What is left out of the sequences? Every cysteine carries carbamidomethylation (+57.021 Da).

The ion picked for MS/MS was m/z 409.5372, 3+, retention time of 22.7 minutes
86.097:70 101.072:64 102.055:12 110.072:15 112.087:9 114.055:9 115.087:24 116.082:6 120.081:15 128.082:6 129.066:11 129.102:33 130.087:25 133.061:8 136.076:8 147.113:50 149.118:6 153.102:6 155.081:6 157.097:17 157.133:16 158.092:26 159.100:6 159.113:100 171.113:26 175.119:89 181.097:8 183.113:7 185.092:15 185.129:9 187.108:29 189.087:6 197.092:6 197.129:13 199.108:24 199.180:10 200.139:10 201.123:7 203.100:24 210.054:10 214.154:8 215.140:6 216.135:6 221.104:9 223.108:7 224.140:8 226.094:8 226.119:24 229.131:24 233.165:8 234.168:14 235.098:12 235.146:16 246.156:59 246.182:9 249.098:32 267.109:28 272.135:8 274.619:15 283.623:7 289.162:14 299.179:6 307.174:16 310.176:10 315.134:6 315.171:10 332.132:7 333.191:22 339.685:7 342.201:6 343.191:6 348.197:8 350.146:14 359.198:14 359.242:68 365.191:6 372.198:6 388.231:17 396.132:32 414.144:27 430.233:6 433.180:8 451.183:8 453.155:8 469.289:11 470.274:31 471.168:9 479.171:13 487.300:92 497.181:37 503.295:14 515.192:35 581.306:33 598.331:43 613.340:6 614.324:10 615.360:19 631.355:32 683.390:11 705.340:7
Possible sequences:
1. EHM[Oxidation]TPQQLAR (0.99)
Chemical formula: C50H83N17O17S; Calculated mass: 1225.5874 Da; Error: +2.0 ppm; Share of listed intensity explained: 45%; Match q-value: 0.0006; Protein: HIG1 domain-containing protein (CELE_M05D6.5, Q21524); Order taken from the database: E1-H2
Labelled peaks:
m/z 175.119: y1
m/z 246.156: y2
m/z 359.242: y3
m/z 487.300: y4
m/z 615.360: y5
m/z 267.109: b2
m/z 414.144: b3
m/z 515.192: b4
m/z 158.092: y1-NH3
m/z 229.131: y2-NH3
m/z 469.289: y4-H2O
m/z 470.274: y4-NH3
m/z 598.331: y5-NH3
m/z 348.197: y6-NH3²⁺
m/z 249.098: b2-H2O
m/z 350.146: b3-CH4SO
m/z 396.132: b3-H2O
m/z 497.181: b4-H2O
m/z 102.055: a1
m/z 86.097: Imm-L/I
m/z 101.072: Imm-Q
m/z 110.072: Imm-H
m/z 112.087: Imm-R-NH3

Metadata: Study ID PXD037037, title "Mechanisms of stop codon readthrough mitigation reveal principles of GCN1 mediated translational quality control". Species listed for the study: Caenorhabditis elegans and Homo sapiens. Digestion: trypsin. Note that the data were acquired on Q Exactive HF with HCD fragmentation.